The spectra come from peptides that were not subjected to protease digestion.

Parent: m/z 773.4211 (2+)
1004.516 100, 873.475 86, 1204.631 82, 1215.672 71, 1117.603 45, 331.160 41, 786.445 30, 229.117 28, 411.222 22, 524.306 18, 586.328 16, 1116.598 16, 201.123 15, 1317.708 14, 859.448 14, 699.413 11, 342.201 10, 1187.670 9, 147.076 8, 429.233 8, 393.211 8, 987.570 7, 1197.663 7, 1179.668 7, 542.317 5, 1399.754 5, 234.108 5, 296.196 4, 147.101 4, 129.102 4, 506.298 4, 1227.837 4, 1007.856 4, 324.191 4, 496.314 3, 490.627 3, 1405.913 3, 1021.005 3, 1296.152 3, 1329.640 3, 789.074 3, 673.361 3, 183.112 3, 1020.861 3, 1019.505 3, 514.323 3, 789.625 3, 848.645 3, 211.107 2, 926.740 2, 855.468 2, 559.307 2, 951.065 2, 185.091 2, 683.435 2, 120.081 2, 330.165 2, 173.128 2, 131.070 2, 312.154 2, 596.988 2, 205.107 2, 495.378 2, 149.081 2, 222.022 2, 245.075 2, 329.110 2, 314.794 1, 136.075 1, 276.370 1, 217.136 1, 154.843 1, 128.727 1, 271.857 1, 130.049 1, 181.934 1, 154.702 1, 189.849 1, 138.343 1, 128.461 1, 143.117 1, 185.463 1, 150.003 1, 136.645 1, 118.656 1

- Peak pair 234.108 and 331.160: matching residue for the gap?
  The gap amounts to 97.052; the matching residue is proline (P) at residue mass 97.053.

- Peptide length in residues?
  Length: 14 residues.

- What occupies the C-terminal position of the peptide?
  It is glutamine (Q).

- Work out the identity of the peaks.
  y9 1004.52 | y8 873.48 | y11 1204.63 | b11 1215.67 | y10 1117.60 | y3 331.16 | y7 786.45 | b2 229.12 | b4-H2O 411.22 | b5-H2O 524.31 | y5 586.33 | b10 1116.60 | a2 201.12 | y12 1317.71 | y6 699.41 | b3 342.20 | a11 1187.67 | y1 147.08 | b4 429.23 | b11-H2O 1197.66 | b5 542.32 | b13 1399.75 | y2 234.11 | b3-H2O 324.19 | b6 673.36 | a5 514.32 | b2-H2O 211.11 | y8-H2O 855.47 | y10 2+ 559.31 | int. PS 185.09 | y1-NH3 130.05

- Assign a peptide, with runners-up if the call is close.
  EVISLMSSLRVPSQ 99%

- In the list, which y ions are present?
  y1, y2, y3, y5, y6, y7, y8, y9, y10, y11 and y12.

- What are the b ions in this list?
  b2, b3, b4, b5, b6, b10, b11 and b13.

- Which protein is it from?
  Cathepsin S (CTSS, P25326), residues 87 to 100.

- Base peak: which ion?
  m/z 1004.516 is labelled y9, which refers to the last 9 residues (MSSLRVPSQ), charge 1+.